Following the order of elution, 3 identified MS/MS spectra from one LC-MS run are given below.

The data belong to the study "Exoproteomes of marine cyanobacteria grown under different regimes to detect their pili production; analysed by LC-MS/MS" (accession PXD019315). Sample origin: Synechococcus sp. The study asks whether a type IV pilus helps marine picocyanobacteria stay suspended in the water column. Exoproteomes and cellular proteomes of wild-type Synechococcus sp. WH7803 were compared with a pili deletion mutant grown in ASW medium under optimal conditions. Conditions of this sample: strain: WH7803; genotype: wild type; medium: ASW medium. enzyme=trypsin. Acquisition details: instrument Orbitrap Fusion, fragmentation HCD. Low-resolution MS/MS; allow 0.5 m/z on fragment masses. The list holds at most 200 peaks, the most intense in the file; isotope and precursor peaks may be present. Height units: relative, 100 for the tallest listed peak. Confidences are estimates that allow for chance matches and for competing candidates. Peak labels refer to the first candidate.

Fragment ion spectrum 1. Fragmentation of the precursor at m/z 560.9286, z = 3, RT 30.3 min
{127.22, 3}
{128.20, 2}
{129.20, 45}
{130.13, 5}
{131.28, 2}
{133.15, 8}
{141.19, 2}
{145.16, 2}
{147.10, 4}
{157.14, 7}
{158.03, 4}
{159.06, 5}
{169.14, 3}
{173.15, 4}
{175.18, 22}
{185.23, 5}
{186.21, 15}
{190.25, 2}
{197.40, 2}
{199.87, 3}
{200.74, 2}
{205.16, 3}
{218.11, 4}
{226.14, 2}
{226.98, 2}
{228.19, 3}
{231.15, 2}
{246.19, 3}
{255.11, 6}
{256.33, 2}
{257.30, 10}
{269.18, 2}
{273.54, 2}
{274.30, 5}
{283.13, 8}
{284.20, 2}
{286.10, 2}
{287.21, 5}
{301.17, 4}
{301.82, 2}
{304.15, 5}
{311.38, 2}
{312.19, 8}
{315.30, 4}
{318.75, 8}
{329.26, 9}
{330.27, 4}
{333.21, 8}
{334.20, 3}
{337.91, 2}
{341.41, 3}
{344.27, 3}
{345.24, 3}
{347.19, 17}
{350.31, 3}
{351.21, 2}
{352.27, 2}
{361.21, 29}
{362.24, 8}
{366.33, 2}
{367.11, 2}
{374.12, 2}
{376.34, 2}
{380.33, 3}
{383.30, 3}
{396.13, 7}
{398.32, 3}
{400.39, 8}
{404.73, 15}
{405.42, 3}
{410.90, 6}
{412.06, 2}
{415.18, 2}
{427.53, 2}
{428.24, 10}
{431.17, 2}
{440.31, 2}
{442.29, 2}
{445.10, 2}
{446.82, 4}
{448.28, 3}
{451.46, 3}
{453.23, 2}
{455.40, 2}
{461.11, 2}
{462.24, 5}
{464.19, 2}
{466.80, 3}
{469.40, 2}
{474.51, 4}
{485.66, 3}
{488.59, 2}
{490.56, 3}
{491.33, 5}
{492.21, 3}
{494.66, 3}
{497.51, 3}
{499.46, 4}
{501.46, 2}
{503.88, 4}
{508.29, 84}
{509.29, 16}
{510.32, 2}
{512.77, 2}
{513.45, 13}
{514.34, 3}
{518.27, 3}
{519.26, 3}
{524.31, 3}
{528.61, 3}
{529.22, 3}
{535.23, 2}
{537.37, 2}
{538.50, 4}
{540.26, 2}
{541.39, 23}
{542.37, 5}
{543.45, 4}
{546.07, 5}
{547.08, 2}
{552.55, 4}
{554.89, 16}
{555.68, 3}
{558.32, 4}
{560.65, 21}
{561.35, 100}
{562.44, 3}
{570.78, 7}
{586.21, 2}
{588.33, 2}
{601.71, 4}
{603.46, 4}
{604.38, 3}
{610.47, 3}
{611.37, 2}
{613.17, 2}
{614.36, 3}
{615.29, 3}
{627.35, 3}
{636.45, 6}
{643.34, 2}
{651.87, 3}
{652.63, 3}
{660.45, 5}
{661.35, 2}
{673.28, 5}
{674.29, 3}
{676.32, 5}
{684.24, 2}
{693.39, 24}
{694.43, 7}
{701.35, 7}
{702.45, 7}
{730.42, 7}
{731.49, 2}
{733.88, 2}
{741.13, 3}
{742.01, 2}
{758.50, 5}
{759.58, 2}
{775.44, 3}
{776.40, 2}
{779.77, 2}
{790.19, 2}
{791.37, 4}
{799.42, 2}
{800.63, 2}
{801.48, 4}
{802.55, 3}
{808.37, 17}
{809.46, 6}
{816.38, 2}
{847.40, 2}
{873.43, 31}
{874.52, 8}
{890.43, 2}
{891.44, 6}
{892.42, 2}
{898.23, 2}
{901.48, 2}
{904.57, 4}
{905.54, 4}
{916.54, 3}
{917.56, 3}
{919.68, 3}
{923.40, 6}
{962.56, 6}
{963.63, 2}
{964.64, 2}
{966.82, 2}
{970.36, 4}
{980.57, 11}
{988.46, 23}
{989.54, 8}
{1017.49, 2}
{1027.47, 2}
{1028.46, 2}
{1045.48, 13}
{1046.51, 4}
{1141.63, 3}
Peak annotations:
y1-H2O	157.14
b2	173.15
y1	175.18
y2	304.15
b3-NH3	312.19
y5 2+	318.75
b3	329.26
y6 2+	347.19
y3	361.21
y3 iso1	362.24
y7 2+	404.73
b4	428.24
y4	508.29
y4 iso1	509.29
b5	541.39
b5 iso1	542.37
y5	636.45
y6	693.39
y6 iso1	694.43
b6	701.35
b7	758.50
b7 iso1	759.58
y7	808.37
y7 iso1	809.46
b8	873.43
b8 iso1	874.52
y9	980.57
b9	988.46
b9 iso1	989.54
b10	1045.48
b10 iso1	1046.51
Putative IDs:
- GDRVLC[Carbamidomethyl]GDN[Deamidated]GKFGER 0.99

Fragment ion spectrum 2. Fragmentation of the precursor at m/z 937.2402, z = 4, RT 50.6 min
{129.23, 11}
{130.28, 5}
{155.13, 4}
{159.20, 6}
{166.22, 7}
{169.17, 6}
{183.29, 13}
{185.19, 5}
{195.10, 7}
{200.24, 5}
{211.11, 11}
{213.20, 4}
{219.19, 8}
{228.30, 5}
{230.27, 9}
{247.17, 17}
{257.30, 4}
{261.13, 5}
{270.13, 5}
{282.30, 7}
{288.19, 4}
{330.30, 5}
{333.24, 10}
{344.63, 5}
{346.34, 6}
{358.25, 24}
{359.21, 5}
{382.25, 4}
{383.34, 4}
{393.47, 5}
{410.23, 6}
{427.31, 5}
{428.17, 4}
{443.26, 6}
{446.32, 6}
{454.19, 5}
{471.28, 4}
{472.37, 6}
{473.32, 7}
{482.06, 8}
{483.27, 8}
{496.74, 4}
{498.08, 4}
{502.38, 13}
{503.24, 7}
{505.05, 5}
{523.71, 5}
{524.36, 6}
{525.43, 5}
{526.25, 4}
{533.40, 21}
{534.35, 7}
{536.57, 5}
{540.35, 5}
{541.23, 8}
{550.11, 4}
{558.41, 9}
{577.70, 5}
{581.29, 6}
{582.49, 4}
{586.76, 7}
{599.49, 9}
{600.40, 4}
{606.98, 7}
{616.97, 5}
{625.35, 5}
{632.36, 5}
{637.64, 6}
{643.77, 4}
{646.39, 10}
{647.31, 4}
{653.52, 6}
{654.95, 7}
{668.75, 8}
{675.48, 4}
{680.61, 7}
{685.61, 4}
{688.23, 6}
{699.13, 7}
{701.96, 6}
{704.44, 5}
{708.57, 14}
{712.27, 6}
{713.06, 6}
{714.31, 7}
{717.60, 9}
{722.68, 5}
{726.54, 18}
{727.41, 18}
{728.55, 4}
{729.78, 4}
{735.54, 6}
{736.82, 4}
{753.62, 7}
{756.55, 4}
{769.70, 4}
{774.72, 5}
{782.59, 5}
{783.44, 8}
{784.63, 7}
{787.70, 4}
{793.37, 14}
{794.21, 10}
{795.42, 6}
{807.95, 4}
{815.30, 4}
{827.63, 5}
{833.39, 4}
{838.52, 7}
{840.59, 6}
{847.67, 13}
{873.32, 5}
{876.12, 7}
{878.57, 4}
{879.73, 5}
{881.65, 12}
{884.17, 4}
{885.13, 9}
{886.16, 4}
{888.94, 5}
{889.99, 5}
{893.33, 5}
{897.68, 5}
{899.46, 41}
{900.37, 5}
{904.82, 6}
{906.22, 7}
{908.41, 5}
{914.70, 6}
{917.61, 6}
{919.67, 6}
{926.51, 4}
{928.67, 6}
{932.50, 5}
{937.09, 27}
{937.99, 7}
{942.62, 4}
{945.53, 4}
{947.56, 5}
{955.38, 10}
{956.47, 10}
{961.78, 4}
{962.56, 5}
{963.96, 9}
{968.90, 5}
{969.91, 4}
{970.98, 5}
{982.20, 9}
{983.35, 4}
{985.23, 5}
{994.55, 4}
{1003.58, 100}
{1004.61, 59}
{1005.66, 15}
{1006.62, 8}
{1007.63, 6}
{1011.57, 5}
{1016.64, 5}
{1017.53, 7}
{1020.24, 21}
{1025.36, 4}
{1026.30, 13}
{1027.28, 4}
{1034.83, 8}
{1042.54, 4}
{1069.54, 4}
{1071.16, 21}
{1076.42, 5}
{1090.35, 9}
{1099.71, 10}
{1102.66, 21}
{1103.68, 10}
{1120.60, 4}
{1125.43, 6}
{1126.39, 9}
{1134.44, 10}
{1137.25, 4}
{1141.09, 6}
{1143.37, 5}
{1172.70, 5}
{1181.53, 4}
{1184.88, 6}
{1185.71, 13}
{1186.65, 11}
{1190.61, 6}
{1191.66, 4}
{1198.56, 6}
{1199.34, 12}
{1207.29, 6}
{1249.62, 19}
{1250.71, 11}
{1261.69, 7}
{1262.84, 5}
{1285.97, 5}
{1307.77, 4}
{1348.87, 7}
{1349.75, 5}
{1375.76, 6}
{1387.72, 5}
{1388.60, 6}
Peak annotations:
y3	333.24
b4	443.26
y4	446.32
y9 2+	502.38
y5	533.40
y5 iso1	534.35
y6	646.39
y6 iso1	647.31
y7	793.37
b9	899.46
b9 iso1	900.37
b20 2+	955.38
y9	1003.58
y9 iso1	1004.61
b21 2+	1020.24
y10	1102.66
y10 iso1	1103.68
b24 2+	1134.44
y11	1249.62
y11 iso1	1250.71
b15	1387.72
b15 iso1	1388.60
Putative IDs:
- ETDPGVKGDTATGGTKPAILETGAQVM[Oxidation]VPLFLSIGEK with an M+2 precursor 0.99

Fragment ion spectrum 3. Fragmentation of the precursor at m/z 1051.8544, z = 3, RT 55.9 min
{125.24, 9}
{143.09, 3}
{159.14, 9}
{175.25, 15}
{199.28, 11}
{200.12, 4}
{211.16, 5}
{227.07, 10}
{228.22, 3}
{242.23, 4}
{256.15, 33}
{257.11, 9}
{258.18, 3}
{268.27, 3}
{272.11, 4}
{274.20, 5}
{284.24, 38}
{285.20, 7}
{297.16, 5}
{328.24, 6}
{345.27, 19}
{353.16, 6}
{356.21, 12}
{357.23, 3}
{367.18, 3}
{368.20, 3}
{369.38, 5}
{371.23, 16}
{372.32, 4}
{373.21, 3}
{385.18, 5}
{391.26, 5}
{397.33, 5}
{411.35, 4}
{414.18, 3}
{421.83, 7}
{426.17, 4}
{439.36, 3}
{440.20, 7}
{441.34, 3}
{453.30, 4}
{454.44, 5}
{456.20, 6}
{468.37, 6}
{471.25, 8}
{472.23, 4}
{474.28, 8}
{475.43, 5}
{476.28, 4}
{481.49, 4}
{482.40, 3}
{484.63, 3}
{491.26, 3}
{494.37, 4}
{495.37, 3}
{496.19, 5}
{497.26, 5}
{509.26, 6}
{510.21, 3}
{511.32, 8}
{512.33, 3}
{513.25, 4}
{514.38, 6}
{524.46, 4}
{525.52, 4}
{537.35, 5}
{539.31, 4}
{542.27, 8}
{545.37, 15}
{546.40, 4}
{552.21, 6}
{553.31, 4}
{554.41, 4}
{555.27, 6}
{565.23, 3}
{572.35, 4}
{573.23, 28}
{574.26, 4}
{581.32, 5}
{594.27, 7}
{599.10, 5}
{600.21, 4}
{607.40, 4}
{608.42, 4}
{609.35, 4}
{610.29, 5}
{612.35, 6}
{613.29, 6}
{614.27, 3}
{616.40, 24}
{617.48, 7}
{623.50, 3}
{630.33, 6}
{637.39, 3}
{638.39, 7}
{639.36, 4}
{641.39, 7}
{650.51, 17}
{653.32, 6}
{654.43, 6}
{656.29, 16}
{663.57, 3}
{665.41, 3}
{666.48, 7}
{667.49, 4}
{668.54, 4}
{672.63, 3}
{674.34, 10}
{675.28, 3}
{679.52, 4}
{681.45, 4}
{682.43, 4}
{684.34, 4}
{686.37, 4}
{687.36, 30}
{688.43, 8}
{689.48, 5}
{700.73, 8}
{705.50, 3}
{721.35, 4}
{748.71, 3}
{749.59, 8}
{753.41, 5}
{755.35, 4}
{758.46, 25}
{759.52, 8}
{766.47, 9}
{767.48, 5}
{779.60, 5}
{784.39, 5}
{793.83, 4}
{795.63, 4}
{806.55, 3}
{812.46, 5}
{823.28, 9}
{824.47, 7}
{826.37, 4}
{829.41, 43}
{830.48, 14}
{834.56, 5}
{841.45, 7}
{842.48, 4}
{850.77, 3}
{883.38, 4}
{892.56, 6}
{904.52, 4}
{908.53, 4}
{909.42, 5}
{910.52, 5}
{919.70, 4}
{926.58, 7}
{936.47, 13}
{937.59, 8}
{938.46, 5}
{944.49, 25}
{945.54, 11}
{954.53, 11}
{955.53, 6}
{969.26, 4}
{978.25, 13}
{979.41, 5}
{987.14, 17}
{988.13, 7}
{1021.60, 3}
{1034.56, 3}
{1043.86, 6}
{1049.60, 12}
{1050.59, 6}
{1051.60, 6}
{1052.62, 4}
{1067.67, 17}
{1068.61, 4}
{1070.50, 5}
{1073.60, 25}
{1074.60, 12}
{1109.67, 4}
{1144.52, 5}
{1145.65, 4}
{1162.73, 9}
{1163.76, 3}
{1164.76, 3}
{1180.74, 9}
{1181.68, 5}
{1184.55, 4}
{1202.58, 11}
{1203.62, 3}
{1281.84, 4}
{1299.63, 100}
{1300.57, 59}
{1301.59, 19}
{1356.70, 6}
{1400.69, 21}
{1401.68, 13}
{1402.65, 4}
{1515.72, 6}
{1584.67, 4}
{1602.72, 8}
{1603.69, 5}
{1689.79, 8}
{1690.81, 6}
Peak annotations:
b2	143.09
immonium W	159.14
y1	175.25
y2-H2O	256.15
y2	274.20
y3	345.27
y4	474.28
b6	513.25
y5	545.37
y5 iso1	546.40
y6	616.40
y6 iso1	617.48
y13 2+	650.51
b8-H2O	653.32
y7	687.36
y7 iso1	688.43
y8	758.46
y8 iso1	759.52
b9-H2O	766.47
b9-H2O iso1	767.48
b9	784.39
y9	829.41
y9 iso1	830.48
b10	841.45
b10 iso1	842.48
b11-H2O	936.47
b11-H2O iso1	937.59
y10	944.49
y10 iso1	945.54
b11	954.53
b11 iso1	955.53
y19 2+	987.14
b12-H2O	1049.60
b12	1067.67
b12 iso1	1068.61
y11	1073.60
y11 iso1	1074.60
b13-H2O or b23 2+	1162.73
b13	1180.74
b13 iso1	1181.68
y12	1202.58
y12 iso1	1203.62
y13	1299.63
y13 iso1	1300.57
y14	1400.69
y14 iso1	1401.68
y15	1515.72
y16	1602.72
y16 iso1	1603.69
y17	1689.79
y17 iso1	1690.81
Putative IDs:
- AAQGQGGTLGLLLPWSSDTPEEDAAAAAEAVR with an M+1 precursor 0.99